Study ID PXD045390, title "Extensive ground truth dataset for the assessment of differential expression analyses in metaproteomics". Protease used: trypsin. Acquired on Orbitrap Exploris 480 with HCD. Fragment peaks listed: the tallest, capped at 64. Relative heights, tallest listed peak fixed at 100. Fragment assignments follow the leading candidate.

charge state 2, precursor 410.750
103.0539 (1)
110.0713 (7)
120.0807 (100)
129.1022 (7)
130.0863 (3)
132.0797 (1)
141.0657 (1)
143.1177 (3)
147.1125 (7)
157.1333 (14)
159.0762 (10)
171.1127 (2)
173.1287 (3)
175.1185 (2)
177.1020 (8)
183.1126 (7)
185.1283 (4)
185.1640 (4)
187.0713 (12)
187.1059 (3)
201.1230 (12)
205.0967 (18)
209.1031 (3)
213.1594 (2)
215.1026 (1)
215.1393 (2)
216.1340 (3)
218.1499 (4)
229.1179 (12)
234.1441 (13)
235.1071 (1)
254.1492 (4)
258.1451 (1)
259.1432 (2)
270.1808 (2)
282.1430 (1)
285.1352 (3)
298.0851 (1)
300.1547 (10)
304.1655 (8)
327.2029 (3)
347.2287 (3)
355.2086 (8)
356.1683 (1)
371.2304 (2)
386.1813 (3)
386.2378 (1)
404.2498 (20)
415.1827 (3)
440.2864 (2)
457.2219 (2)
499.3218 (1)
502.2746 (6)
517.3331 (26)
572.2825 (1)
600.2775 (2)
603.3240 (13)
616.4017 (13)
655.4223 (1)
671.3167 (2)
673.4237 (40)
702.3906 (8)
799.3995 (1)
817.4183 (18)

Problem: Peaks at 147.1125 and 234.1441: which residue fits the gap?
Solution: Taking the difference yields 87.0316, in agreement with serine (S), residue mass 87.0320.

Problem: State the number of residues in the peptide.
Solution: 8 residues long.

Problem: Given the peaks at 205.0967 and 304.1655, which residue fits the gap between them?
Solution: The observed gap, 99.0688, agrees with the residue mass of valine (V), 99.0684.

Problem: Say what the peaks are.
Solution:
y1+ 147.1125
y2+ 234.1441
y3+ 347.2287
y4+ 404.2498
y5+ 517.3331
y6+ 616.4017
y7+ 673.4237
b2+ 205.0967
b3+ 304.1655
y1-H2O+ 129.1022
y1-NH3+ 130.0863
y2-H2O+ 216.1340
y4-H2O+ 386.2378
y5-H2O+ 499.3218
a2+ 177.1020
int(IG-CO) 143.1177
int(IG) 171.1127
int(LS-CO) 173.1287
int(LS-H2O) 183.1126
int(VI-CO) 185.1640
int(LS) 201.1230
int(VI) 213.1594
int(GLS) 258.1451
int(GVI) 270.1808
int(GVIG) 327.2029
int(IGLS) 371.2304
immonium F 120.0807

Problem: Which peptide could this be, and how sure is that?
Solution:
1) FGVIGLSK (99%)
Probable co-eluting peptide: LDALDVTFHAK (3+, m/z 410.56): y2+ 218.1499, b2+ 229.1179, b3+ 300.1547, y3+ 355.2086, y4+ 502.2746, y5+ 603.3240, y6+ 702.3906, y7+ 817.4183